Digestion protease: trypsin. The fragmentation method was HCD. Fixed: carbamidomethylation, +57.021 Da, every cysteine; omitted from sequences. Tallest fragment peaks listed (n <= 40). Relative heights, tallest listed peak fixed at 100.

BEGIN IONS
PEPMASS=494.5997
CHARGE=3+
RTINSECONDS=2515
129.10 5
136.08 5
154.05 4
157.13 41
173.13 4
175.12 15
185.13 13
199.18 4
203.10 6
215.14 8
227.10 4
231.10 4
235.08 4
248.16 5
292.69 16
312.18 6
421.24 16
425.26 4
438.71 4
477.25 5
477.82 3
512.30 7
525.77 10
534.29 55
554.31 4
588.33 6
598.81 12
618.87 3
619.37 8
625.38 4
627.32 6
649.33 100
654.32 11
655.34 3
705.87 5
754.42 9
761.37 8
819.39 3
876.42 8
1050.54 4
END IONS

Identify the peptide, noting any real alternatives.
#1 ALTEPEARYYLR: 0.99

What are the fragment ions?
136.08 [Imm-Y] | 157.13 [a2] | 175.12 [y1] | 185.13 [b2] | 203.10 [TE-CO internal] | 215.14 [LT internal] | 227.10 [EP internal] | 231.10 [TE internal] | 421.24 [y6++] | 477.25 [y7-NH3++] | 525.77 [y8-NH3++] | 534.29 [y8++] | 598.81 [y9++] | 649.33 [y10++] | 705.87 [y11++] | 1050.54 [y8-NH3]

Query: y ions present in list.
y1, y6, y8, y9, y10 and y11.

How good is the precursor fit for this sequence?
Since the calculated m/z is 494.5964, the error works out to +6.6 ppm.